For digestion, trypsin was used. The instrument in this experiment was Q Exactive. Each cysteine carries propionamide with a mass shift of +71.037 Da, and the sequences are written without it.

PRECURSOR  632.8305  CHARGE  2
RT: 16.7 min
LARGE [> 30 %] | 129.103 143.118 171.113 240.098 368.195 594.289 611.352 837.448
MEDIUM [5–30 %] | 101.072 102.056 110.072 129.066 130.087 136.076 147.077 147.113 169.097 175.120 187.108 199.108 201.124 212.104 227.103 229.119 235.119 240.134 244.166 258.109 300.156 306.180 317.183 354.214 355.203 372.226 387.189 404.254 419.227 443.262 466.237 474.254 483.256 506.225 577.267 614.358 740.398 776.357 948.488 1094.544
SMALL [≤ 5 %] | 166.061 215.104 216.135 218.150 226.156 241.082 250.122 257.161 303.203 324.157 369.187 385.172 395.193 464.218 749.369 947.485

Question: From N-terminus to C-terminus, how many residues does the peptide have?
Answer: Residues: 12.

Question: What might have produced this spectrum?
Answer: AVEQPEPAAQPK, probability 99%

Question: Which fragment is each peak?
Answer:
m/z 101.072: immonium Q
m/z 102.056: immonium E
m/z 129.103: y1-H2O
m/z 130.087: y1-NH3
m/z 143.118: a2
m/z 147.113: y1
m/z 169.097: int PA
m/z 171.113: b2
m/z 199.108: int PE-CO
m/z 201.124: int VE-CO
m/z 226.156: y2-H2O
m/z 227.103: int PE
m/z 229.119: int VE
m/z 240.098: int EQ-H2O
m/z 240.134: int PAA
m/z 244.166: y2
m/z 258.109: int EQ
m/z 300.156: b3
m/z 306.180: y6++
m/z 324.157: int PEP
m/z 354.214: y3-H2O
m/z 355.203: y3-NH3
m/z 368.195: int PAAQ
m/z 372.226: y3
m/z 395.193: int PEPA
m/z 419.227: y8++
m/z 443.262: y4
m/z 474.254: y9-H2O++
m/z 483.256: y9++
m/z 594.289: int PEPAAQ
m/z 611.352: y6
m/z 740.398: y7
m/z 837.448: y8
m/z 947.485: y9-H2O
m/z 948.488: y9-NH3
m/z 1094.544: y10

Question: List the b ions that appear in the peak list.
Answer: b2 and b3.

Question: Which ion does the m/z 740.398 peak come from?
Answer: You are looking at y7 at m/z 740.398, which corresponds to the last 7 residues (EPAAQPK), charge 1+.

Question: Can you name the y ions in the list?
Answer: y1, y2, y3, y4, y6, y7, y8, y9 and y10.